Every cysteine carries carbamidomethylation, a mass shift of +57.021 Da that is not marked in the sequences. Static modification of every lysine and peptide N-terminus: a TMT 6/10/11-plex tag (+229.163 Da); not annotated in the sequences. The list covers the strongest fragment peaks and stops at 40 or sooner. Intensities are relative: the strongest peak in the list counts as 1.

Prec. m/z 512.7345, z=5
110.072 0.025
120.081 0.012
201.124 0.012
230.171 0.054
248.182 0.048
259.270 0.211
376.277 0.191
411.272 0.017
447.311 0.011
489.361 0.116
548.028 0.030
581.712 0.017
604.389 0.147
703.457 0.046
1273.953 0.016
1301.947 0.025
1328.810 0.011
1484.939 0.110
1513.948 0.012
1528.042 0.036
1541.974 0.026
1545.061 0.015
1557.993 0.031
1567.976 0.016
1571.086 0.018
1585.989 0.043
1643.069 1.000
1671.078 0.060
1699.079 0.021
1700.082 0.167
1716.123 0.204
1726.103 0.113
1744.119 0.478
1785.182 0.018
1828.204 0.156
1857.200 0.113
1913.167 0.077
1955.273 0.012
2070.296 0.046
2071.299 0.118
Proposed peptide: KKKPEDTIVDIK - 99%
Modifications: only the fixed ones
Precursor error: -0.9 ppm
Intensity explained: 69%
Peaks accounted for:
110.072 0.025 "n/a"
120.081 0.012 "n/a"
201.124 0.012 "n/a"
230.171 0.054 "intact tag"
248.182 0.048 "n/a"
259.270 0.211 "n/a"
376.277 0.191 "y1"
411.272 0.017 "n/a"
447.311 0.011 "n/a"
489.361 0.116 "y2"
548.028 0.030 "n/a"
581.712 0.017 "n/a"
604.389 0.147 "y3"
703.457 0.046 "y4"
1273.953 0.016 "a3"
1301.947 0.025 "b3"
1328.810 0.011 "n/a"
1484.939 0.110 "n/a"
1513.948 0.012 "n/a"
1528.042 0.036 "b5"
1541.974 0.026 "n/a"
1545.061 0.015 "n/a"
1557.993 0.031 "n/a"
1567.976 0.016 "n/a"
1571.086 0.018 "n/a"
1585.989 0.043 "n/a"
1643.069 1.000 "b6"
1671.078 0.060 "n/a"
1699.079 0.021 "n/a"
1700.082 0.167 "n/a"
1716.123 0.204 "a7"
1726.103 0.113 "b7-H2O"
1744.119 0.478 "b7"
1785.182 0.018 "n/a"
1828.204 0.156 "n/a"
1857.200 0.113 "b8"
1913.167 0.077 "n/a"
1955.273 0.012 "n/a"
2070.296 0.046 "n/a"
2071.299 0.118 "b10"

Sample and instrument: The sample was obtained from Bacillus subtilis PY79. Sample conditions: strain: PY79; material: mature spores; extract: high pH reversed-phase peptide fraction; fraction: 6. Digestion was done with trypsin. The instrument in this experiment was Orbitrap Fusion.